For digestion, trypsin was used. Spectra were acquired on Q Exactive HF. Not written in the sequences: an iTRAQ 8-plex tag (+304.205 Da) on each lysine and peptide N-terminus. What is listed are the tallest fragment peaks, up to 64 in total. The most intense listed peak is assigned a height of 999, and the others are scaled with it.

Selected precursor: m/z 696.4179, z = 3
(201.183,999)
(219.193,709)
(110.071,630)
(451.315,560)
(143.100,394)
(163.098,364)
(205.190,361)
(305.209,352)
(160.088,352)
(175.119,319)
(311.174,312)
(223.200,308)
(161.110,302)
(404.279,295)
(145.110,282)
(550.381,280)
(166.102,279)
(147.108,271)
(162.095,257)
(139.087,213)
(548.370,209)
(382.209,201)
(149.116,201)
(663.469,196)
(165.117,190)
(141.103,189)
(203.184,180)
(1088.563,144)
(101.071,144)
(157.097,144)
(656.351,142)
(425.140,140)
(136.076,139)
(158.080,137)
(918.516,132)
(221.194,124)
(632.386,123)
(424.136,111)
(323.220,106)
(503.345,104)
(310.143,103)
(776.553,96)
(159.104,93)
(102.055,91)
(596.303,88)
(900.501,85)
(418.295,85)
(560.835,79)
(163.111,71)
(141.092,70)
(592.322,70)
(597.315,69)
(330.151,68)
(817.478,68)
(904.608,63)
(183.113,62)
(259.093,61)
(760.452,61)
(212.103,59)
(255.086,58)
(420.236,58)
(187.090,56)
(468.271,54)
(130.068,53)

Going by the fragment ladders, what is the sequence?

The precursor ion at m/z 696.4179 carries charge 3+, so its neutral mass is 2086.232 Da.

y series from the C-terminal end, starting value H2O + H+ (19.018):
y1 451.315: +432.297 = K(+304.21)
y2 550.381: +99.066 = V
y3 663.469: +113.088 = L/I
y4 776.553: +113.084 = L/I
y5 904.608: +128.055 = Q
The gap from the last y ion to the whole peptide (MH+) is 1182.63, which corresponds to residues left unassigned

The b ladder begins at 1.007 (a proton) and is read from the N-terminus:
b1 404.279: +403.272 = V with the terminal +304.21
b2 503.345: +99.066 = V
b3 632.386: +129.041 = E
b4 760.452: +128.066 = Q
b5 817.478: +57.026 = G
b6 918.516: +101.038 = T

Joining the ladders at b 918.516 and y 904.608: 265.12 = perhaps H + Q (order unknown)

Result: VVEQGT(265.12 Da)QLLVK, incomplete where a mass is shown. L = Leu or Ile.

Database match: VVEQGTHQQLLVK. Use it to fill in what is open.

HQ weighs 265.117, for the gap of 265.12.
Calculated mass 2086.236 Da; observed 2086.232 Da.

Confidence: near certain
Marked peaks: 101.07 [immonium Q], 102.06 [immonium E], 110.07 [immonium H], 305.21 [cleaved tag], 404.28 [b1], 451.32 [y1], 503.35 [b2], 550.38 [y2], 592.32 [b8^2+], 632.39 [b3], 656.35 [b9^2+], 663.47 [y3], 760.45 [b4], 776.55 [y4], 817.48 [b5], 900.50 [b6-H2O], 904.61 [y5], 918.52 [b6]